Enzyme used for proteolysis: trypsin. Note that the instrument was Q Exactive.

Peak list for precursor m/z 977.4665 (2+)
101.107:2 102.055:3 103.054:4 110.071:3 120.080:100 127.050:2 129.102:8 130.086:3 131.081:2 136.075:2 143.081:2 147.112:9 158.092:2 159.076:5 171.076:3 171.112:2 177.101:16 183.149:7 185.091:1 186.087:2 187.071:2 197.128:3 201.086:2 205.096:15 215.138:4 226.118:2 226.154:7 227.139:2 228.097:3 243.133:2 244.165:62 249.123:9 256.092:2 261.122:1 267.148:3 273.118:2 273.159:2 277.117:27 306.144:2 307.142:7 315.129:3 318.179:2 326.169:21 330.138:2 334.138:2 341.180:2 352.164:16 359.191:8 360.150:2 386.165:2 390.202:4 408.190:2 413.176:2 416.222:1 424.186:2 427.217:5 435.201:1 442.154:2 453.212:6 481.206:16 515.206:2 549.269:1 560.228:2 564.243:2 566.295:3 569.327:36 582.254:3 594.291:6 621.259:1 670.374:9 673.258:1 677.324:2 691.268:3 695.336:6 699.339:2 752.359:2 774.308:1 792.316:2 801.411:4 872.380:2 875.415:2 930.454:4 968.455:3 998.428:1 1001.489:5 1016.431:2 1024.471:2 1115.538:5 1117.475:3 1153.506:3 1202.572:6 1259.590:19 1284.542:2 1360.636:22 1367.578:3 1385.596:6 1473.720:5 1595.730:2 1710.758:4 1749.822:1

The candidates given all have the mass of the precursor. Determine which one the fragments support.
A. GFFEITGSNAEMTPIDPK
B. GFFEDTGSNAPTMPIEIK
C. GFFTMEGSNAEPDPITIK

The peptide is GFFEITGSNAEMTPIDPK (A).

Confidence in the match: very strong, 99%
Peak assignments: 101.11 [immonium K], 102.06 [immonium E], 120.08 [immonium F], 129.10 [y1-H2O], 130.09 [y1-NH3], 131.08 [internal-TG-CO], 147.11 [y1], 158.09 [internal-NA-CO], 159.08 [internal-TG], 177.10 [a2], 186.09 [internal-NA], 197.13 [internal-IT-H2O], 201.09 [internal-AE], 205.10 [b2], 215.14 [internal-IT], 226.15 [y2-H2O], 227.14 [y2-NH3], 243.13 [internal-EI], 244.17 [y2], 249.12 [internal-FE-CO], 273.12 [internal-SNA], 277.12 [internal-FE], 315.13 [internal-NAE], 326.17 [internal-PID], 330.14 [internal-GSNA], 341.18 [y3-H2O], 352.16 [b3], 359.19 [y3], 360.15 [internal-TGSN], 390.20 [internal-FEI], 424.19 [internal-FFE], 427.22 [internal-TPID], 453.21 [a4], 481.21 [b4], 549.27 [y10-H2O 2+], 566.30 [a5], 569.33 [y5], 594.29 [b5], 670.37 [y6], 677.32 [b6-H2O], 695.34 [b6], 752.36 [b7], 801.41 [y7], 875.42 [y16 2+], 930.45 [y8], 968.46 [parent-H2O 2+], 1001.49 [y9], 1024.47 [b10], 1115.54 [y10], 1153.51 [b11], 1202.57 [y11], 1259.59 [y12], 1284.54 [b12], 1360.64 [y13], 1367.58 [b13-H2O], 1385.60 [b13], 1473.72 [y14], 1595.73 [b15], 1710.76 [b16], 1749.82 [y16]